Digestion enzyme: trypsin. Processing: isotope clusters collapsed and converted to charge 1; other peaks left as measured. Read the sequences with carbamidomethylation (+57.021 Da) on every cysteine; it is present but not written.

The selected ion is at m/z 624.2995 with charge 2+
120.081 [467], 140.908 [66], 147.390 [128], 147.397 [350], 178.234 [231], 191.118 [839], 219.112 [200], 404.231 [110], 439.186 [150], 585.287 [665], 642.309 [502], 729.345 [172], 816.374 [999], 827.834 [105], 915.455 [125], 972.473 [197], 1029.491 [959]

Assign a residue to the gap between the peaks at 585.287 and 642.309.
The distance between the peaks is 57.022, which fits the residue mass of glycine (G), 57.021.

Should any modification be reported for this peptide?
Yes. What should be reported: deamidation on N12.

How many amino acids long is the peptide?
Its length is 13 residues.

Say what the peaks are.
y(5) 585.287, y(6) +G 642.309, y(7) +S 729.345, y(8) +S 816.374, y(9) +V 915.455, y(10) +G 972.473, y(11) +G 1029.491, b(2) +AF 219.112, a(2) 191.118, int(PPEN(deam)) 439.186, imm F 120.081

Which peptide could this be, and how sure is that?
AFGGVSSGPPEN(deam)K (confidence 90%)